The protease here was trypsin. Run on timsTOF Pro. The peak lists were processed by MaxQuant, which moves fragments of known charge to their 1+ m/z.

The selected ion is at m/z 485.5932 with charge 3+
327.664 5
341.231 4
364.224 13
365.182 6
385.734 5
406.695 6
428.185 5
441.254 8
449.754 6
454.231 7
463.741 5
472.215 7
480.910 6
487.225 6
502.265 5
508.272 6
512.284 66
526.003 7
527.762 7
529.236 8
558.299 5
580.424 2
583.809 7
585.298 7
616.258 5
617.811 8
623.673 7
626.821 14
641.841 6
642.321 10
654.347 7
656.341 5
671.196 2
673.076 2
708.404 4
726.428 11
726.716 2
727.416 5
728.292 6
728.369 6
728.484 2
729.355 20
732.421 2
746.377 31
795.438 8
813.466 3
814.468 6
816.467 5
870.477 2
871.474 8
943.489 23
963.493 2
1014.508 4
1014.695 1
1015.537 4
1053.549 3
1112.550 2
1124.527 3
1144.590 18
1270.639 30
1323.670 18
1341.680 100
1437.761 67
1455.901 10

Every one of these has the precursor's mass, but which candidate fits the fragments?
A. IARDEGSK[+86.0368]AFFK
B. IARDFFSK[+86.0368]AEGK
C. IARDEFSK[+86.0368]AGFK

The peptide is IARDEGSK[+86.0368]AFFK (A). b and y ions matched: 14 for A, 3 for B and 5 for C.

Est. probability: 90%
Fragment annotation:
ion	m/z
y3	441.25
y4	512.28
y5	726.43
y6	813.47
y7	870.48
y10	1270.64
y11	1341.68
b3	341.23
b5	585.30
b6	642.32
b7	729.36
b7 2+	365.18
b8	943.49
b9	1014.51
y6-H2O	795.44
y10-H2O 2+	626.82
y11-H2O	1323.67
b8-NH3 2+	463.74
internal ARDE	472.22